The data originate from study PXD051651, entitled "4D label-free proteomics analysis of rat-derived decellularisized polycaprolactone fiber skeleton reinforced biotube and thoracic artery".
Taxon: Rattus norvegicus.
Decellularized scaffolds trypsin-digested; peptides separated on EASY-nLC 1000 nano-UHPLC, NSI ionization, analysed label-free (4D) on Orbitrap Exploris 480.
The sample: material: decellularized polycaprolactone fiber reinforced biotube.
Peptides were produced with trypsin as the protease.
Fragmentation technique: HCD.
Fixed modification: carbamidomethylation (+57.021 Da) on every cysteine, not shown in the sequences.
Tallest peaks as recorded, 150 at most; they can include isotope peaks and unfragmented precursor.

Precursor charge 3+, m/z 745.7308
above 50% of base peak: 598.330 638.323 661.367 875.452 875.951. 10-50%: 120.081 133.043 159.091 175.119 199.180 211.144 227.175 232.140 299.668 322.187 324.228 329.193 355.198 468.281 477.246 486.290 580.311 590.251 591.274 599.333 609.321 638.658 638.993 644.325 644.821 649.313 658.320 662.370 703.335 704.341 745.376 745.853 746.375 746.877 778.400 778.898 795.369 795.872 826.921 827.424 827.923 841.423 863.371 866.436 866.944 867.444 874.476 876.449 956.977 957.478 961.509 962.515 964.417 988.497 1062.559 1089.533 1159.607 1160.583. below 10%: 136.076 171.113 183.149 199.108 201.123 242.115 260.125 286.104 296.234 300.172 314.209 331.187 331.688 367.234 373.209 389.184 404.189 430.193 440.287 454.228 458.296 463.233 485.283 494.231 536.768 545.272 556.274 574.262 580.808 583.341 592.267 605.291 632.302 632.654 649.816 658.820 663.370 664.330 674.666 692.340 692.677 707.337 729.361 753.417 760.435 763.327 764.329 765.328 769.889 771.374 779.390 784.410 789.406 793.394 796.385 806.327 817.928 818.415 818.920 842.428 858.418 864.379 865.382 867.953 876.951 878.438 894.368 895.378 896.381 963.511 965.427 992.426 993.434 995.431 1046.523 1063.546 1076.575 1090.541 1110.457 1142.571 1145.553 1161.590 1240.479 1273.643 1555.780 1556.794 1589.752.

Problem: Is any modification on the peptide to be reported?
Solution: Negative.

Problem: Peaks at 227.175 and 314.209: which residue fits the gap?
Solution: The distance between the peaks is 87.034, which fits the residue mass of serine (S), 87.032.

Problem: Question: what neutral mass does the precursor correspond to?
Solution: Mass (neutral) 2234.171 Da, computed as (m/z − 1.00728) × 3.

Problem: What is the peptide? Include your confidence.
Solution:
  LLSATPPPGQNPTSNVPLEFR, 99%

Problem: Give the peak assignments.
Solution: 120.081 Imm-F | 175.119 y1 | 199.180 a2 | 227.175 b2 | 242.115 int SAT-H2O | 260.125 int SAT | 314.209 b3 | 322.187 y2 | 331.187 y5²⁺ | 331.688 y5²⁺ 13C | 367.234 b4-H2O | 373.209 int LSAT | 458.296 a5 | 468.281 b5-H2O | 477.246 int PPPGQ | 486.290 b5 | 580.311 y10²⁺ | 580.808 y10²⁺ 13C | 583.341 b6 | 661.367 y5 | 662.370 y5 13C | 663.370 y5 13C2 | 760.435 y6 | 769.889 y14-NH3²⁺ | 778.400 y14²⁺ | 778.898 y14²⁺ 13C | 817.928 y15-H2O²⁺ | 818.415 y15-NH3²⁺ | 818.920 y15-NH3²⁺ 13C | 826.921 y15²⁺ | 827.424 y15²⁺ 13C | 827.923 y15²⁺ 13C2 | 866.436 y16-H2O²⁺ | 866.944 y16-H2O²⁺ 13C | 867.444 y16-H2O²⁺ 13C2 | 874.476 y7 | 875.452 y16²⁺ | 875.951 y16²⁺ 13C | 876.449 y16²⁺ 13C2 | 876.951 y16²⁺ 13C3 | 961.509 y8 | 962.515 y8 13C | 963.511 y8 13C2 | 1062.559 y9 | 1076.575 b11 | 1142.571 y10-NH3 | 1159.607 y10 | 1273.643 y11 | 1555.780 y14 | 1556.794 y14 13C

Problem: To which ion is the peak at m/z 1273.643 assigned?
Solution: Peak at m/z 1273.643, assigned y11: the last 11 residues (NPTSNVPLEFR), charge 1+.

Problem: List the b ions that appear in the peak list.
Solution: b2, b3, b5, b6 and b11.

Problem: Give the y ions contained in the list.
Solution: y1, y2, y5, y6, y7, y8, y9, y10, y11, y14, y15 and y16.